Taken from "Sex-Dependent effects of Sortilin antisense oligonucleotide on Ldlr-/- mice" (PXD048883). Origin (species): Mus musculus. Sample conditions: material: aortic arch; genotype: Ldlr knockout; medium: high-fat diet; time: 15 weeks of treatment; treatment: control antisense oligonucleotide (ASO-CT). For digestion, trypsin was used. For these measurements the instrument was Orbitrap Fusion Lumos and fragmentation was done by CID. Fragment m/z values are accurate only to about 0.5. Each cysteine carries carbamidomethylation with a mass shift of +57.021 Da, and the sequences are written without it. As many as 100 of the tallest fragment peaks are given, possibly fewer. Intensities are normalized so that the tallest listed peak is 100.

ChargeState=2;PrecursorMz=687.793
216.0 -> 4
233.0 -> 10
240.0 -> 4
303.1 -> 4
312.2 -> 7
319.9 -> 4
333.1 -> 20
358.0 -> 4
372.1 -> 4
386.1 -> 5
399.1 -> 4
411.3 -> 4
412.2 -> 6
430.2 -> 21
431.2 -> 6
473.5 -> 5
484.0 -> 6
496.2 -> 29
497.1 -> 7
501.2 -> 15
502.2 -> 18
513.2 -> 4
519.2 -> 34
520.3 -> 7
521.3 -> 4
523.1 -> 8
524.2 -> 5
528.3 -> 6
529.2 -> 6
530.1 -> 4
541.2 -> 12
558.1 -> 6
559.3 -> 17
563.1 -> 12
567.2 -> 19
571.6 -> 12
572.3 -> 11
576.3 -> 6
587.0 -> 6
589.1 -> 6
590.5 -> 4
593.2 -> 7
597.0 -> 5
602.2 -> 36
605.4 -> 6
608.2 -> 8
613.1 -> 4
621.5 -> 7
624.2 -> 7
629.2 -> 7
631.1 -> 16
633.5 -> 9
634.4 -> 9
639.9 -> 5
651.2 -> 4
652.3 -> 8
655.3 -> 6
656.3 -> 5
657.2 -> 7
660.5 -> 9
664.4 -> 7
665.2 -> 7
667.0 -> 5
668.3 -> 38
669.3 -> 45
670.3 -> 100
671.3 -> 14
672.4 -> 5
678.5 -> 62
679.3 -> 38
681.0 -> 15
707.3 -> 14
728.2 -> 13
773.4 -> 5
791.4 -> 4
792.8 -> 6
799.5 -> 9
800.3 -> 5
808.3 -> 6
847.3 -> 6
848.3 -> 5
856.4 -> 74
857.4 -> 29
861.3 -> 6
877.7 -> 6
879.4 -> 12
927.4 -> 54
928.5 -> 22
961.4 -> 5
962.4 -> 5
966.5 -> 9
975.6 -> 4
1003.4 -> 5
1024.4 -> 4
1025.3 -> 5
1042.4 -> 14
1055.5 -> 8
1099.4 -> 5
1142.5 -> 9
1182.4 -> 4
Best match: unknown
Neutral mass: 1373.571 Da